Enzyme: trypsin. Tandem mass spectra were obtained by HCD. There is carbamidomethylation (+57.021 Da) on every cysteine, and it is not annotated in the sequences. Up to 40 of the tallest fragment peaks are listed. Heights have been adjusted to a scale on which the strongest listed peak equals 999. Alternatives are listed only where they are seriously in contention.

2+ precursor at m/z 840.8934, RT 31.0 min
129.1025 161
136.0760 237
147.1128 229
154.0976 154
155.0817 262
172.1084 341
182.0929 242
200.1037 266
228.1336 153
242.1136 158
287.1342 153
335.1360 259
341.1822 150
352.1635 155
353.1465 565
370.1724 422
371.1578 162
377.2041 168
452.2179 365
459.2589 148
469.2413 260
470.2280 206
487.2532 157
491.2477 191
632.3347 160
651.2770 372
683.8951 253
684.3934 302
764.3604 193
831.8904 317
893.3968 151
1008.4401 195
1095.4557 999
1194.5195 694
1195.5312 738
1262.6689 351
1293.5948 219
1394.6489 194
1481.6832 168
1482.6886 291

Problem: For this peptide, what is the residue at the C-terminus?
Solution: K = lysine.

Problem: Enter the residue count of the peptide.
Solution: Its length is 15 residues.

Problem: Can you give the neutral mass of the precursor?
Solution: Mass (neutral) 1679.772 Da, computed as (m/z − 1.00728) × 2.

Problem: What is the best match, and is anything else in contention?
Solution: QASTVVSDELCNTEK, 99%

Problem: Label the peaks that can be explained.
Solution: 1095.46 y9 | 1195.53 y10 iso1 | 1194.52 y10 | 370.17 b4-H2O | 651.28 y5 | 172.11 a2 | 831.89 p-H2O^2 | 1482.69 y13 iso1 | 200.10 b2 | 469.24 b5-H2O | 182.09 b2-H2O | 147.11 y1 | 1293.59 y11 | 470.23 b5-NH3 | 1008.44 y8 | 1394.65 y12 | 764.36 y6 | 491.25 y4 | 377.20 y3 | 1481.68 y13 | 371.16 b4-NH3 | 129.10 y1-H2O | 487.25 b5 | 287.13 b3 | 893.40 y7 | 459.26 a5

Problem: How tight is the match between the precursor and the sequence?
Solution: The theoretical m/z is 840.8909, which gives an error of +3.0 ppm.